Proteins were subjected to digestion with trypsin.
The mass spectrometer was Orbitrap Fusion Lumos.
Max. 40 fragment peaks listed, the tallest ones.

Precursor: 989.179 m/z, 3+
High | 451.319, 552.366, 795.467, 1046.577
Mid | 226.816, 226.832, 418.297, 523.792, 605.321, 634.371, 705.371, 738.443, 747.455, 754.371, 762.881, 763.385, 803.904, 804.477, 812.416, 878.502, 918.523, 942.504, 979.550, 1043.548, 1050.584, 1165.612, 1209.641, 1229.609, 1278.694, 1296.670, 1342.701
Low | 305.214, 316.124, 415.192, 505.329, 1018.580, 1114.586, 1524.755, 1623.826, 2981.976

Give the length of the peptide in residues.
The peptide is 21 residues long.

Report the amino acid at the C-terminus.
That is lysine (K).

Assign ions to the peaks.
- 552.366: y2+
- 451.319: y1+
- 795.467: y4+
- 1046.577: b7+
- 747.455: b4+
- 634.371: b3+
- 918.523: b6+
- 804.477: b5+
- 1209.641: b8+
- 418.297: b1+
- 738.443: y3+
- 1229.609: y8+
- 1043.548: y6+
- 878.502: y5-CH4SO+
- 1278.694: y9-CH4SO+
- 942.504: y5+
- 979.550: y6-CH4SO+
- 1342.701: y9+
- 1165.612: y8-CH4SO+
- 1050.584: y7-CH4SO+
- 1296.670: b9+
- 1114.586: y7+
- 1623.826: b12+
- 1018.580: a7+
- 1524.755: b11+
- 305.214: cleaved tag
- 415.192: int(SNNV)
- 316.124: int(SNN)
- 505.329: b2+

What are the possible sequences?
  (+304.21)-LSELGNQYSNNVLDATM(+15.99)GWTK(+304.21), 0.99

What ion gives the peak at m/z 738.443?
You are looking at y3+ at m/z 738.443, which corresponds to the last 3 residues (WTK), charge 1+.